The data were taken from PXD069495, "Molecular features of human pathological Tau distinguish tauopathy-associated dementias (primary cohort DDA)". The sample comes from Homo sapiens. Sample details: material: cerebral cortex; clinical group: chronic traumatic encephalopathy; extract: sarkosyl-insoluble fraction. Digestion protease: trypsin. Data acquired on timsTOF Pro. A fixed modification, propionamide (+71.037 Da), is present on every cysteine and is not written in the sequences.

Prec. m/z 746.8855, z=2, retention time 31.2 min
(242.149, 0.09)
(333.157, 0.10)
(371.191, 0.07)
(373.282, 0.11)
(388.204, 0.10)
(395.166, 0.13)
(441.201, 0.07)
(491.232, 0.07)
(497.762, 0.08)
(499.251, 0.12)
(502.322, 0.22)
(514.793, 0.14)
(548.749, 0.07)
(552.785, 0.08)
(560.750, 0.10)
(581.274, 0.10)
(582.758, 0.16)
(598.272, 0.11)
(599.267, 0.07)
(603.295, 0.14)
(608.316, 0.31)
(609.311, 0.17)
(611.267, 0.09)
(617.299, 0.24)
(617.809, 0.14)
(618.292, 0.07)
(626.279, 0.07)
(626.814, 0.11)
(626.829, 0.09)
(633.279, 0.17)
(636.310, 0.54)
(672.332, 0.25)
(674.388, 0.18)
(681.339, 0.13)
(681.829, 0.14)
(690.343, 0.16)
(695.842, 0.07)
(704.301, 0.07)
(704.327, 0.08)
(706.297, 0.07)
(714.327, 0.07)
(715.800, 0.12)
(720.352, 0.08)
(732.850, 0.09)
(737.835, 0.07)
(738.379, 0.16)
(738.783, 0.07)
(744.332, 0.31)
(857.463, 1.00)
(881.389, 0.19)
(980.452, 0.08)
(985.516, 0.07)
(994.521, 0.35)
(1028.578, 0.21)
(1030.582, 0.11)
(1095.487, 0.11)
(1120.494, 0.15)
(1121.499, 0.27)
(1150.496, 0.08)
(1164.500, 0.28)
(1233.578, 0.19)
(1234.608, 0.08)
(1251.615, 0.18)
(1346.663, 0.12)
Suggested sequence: IQEQHPEEELIK
Est. probability: 0.99
Elemental formula: C65H105N17O23
Theoretical neutral mass: 1491.7569 Da
Mass error: -0.3 ppm
Explained intensity: 52%
Termini: one end was not made by the enzyme
Order not fixed by the main ion series: P6-E8
Labelled peaks:
y3 +LIK 373.282
y4 +E 502.322
y7 +PEE 857.463
y8 +H 994.521
y8++ 497.762
y10 +EQ 1251.615
y11++ +Q 690.343
b2 +IQ 242.149
b3 +E 371.191
b4 +Q 499.251
b5 +H 636.310
b9 1120.494
b9++ 560.750
b10 +L 1233.578
b10++ 617.299
b11 +I 1346.663
y9-H2O++ 552.785
y10-NH3 1234.608
y10-NH3++ 617.809
y11-H2O++ 681.339
y11-NH3++ 681.829
b5-H2O 618.292
a5 608.316
precursor-NH3++ 738.379
int EQH 395.166
int PEEEL 598.272